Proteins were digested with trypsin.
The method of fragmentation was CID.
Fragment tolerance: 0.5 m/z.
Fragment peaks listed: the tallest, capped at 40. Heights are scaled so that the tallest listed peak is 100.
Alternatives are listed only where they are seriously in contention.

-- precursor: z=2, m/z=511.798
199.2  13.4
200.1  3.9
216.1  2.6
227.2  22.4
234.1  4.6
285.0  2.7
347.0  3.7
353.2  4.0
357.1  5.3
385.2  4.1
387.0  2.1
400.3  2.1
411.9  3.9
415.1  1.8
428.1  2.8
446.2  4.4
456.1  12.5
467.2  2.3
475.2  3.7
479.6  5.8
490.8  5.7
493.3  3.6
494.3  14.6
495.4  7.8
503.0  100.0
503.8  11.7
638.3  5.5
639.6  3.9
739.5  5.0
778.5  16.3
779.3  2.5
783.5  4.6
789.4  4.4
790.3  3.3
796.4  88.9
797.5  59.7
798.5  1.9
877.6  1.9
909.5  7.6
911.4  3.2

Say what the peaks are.
234.1 y2, 638.3 y5, 739.5 y6, 796.4 y7, 909.5 y8, 227.2 b2, 385.2 b4, 789.4 b7, 216.1 y2-H2O, 493.3 y4-NH3, 778.5 y7-H2O, 199.2 a2, 503.0 p-H2O++

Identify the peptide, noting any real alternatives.
* LLGTKYISQ - 99%